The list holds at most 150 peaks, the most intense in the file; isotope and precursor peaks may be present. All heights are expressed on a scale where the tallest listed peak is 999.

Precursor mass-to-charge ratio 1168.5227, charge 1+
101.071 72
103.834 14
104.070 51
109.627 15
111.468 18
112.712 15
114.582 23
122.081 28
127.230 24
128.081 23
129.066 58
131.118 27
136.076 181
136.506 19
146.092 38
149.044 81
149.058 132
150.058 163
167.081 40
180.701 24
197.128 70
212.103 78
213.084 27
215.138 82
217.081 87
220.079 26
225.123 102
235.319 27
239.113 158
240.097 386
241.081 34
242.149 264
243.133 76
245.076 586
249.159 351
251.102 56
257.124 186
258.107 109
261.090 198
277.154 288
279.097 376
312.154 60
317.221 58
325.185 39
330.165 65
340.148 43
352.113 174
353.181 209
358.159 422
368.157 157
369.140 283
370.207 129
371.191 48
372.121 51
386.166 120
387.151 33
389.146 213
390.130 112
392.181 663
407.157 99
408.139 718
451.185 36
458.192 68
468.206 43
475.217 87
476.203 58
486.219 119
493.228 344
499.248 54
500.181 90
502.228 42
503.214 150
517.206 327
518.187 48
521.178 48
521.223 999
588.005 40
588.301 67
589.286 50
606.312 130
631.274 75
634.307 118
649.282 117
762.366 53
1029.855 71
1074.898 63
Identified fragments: 150.058 y1, 279.097 y2, 407.157 y3, 277.154 b2, 392.181 b3, 521.223 b4, 634.307 b5, 762.366 b6, 261.090 y2-H2O, 389.146 y3-H2O, 517.206 y4-H2O, 518.187 y4-NH3, 631.274 y5-NH3, 503.214 b4-H2O, 249.159 a2, 493.228 a4, 606.312 a5, 340.148 internal DEI-H2O, 353.181 internal EIQ-H2O, 358.159 internal DEI, 368.157 internal QQE-H2O, 370.207 internal IQQ, 371.191 internal EIQ, 386.166 internal QQE, 390.130 internal YDE-H2O, 408.139 internal YDE, 486.219 internal DEIQ, 499.248 internal EIQQ, 101.071 Q immonium, 136.076 Y immonium
Proposed peptide: IYDEIQQEM - very strong
Mods: none
Chemical formula: C50H77N11O19S
Calculated monoisotopic mass: 1167.5118 Da
Precursor mass error: +3.1 ppm
Cleavages seen: 7 of 8
Order taken from the database: I1-Y2

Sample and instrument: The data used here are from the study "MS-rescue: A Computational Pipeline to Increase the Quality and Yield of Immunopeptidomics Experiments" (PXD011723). In terms of species, the sample is from Homo sapiens. Experimental condition: strain: Jurkat; material: cells; health: T-cell acute lymphoblastic leukemia; treatment: lysis with sodium deoxycholate; dose: 0.25% (w/v); extract: HLA class I immunoprecipitation (W6/32); fraction: pooled odd fractions. The peptides were analyzed without enzymatic digestion. Tandem mass spectra were obtained on Orbitrap Fusion Lumos.